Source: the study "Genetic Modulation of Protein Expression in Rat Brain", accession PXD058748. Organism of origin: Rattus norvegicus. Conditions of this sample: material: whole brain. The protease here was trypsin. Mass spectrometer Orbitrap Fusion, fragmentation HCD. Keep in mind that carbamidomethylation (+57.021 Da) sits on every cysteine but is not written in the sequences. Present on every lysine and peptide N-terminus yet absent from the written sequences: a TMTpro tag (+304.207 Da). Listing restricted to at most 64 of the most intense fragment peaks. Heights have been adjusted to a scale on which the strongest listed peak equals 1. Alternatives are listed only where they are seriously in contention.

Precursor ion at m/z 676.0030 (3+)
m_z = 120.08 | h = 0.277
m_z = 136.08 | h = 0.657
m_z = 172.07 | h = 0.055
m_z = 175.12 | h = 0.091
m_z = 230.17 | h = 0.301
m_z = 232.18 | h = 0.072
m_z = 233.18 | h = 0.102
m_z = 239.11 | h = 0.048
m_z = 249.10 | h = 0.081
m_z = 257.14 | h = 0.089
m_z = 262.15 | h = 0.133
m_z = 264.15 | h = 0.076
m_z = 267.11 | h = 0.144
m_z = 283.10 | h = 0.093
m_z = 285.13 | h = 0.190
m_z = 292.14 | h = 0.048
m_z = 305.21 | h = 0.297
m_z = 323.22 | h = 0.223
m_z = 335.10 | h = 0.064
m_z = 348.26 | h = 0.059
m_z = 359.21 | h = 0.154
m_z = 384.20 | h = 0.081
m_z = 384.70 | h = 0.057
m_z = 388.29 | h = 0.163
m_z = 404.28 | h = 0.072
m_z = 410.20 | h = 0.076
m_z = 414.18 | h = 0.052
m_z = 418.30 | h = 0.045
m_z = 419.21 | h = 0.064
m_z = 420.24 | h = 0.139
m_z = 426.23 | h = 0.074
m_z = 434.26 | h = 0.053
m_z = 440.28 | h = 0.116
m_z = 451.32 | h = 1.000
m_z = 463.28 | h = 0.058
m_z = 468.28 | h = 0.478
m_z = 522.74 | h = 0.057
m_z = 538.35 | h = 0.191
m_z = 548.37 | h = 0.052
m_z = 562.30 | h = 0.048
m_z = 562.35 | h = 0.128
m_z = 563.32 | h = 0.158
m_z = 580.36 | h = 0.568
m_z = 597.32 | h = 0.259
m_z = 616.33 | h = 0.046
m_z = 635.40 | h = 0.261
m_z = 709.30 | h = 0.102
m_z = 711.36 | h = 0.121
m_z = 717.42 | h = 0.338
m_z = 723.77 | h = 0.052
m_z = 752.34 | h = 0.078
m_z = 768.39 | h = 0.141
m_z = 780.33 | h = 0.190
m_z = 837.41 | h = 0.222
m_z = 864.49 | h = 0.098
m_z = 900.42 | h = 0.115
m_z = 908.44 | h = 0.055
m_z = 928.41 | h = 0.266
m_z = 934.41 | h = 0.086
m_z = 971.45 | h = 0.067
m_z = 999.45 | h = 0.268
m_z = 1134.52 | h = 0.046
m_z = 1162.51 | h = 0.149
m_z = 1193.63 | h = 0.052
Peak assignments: y1 = 451.32, Imm-Y = 136.08, y2 = 580.36, b1 = 468.28, y3 = 717.42, cleaved tag = 305.21, Imm-F = 120.08, b6 = 999.45, b5 = 928.41, b2 = 597.32, FH internal = 285.13, y3++ = 359.21, b7 = 1162.51, HE internal = 267.11, b4 = 768.39, y2-H2O = 562.35, b3 = 711.36, a1 = 440.28, a5 = 900.42, y4 = 864.49, FH-CO internal = 257.14, HE-H2O internal = 249.10, a6 = 971.45, NG internal = 172.07, FHE internal = 414.18, HE-CO internal = 239.11, a7 = 1134.52
Assignment: YENGCAYFHEK, 0.99
Chemical formula: C79[13C]14H134N18[15N]4O26S
Monoisotopic mass: 2024.9911 Da
Precursor error: -2.0 ppm
Matched intensity: 62%
Source protein: Pyridoxal-dependent decarboxylase domain-containing protein 1 (Pdxdc1, A0A1W2Q6L1)
Taxon: Rattus norvegicus
Neutral mass: 2024.987 Da